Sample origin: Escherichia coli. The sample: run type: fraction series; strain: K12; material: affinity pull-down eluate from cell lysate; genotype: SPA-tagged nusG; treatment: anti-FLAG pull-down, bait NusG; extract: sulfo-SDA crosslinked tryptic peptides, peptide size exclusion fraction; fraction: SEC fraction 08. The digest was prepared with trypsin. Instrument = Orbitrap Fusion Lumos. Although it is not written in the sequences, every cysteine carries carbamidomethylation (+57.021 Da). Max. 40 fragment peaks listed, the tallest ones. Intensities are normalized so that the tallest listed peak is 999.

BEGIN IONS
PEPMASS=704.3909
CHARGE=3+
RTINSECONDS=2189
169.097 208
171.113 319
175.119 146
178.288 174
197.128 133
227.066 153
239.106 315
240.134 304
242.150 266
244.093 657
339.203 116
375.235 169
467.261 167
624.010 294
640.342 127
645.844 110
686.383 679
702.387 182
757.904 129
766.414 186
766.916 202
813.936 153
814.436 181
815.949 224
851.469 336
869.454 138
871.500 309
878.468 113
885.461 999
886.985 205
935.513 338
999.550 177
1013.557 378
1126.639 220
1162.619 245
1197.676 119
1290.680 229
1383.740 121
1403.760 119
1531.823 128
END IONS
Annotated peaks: 175.119 = y1, 375.235 = y3, 686.383 = y6, 871.500 = y8, 999.550 = y9, 1162.619 = y10, 1290.680 = y11, 645.844 = y11++, 1403.760 = y12, 702.387 = y12++, 1531.823 = y13, 766.414 = y13++, 815.949 = y14++, 851.469 = y15++, 886.985 = y16++, 935.513 = y17++, 624.010 = y17+++, 171.113 = b2, 242.150 = b3, 339.203 = b4, 757.904 = y13-NH3++, 878.468 = y16-NH3++, 169.097 = int AP, 197.128 = int PV, 240.134 = int APA, 467.261 = int PAAVQ, 766.916 = y13++ iso1
Suggested sequence: IGAPAAVQIQYQGKPVDLSR
Probability correct: 99%
PTMs: none; Monoisotopic mass: 2110.1535 Da; Bond coverage: 14 of 19; Protein match: Cytoskeleton protein RodZ (rodZ, Q7ABM8); Measured neutral mass: 2110.151 Da; Order not shown by the fragments: I1-G2, G13-K14, P15-D17, L18-S19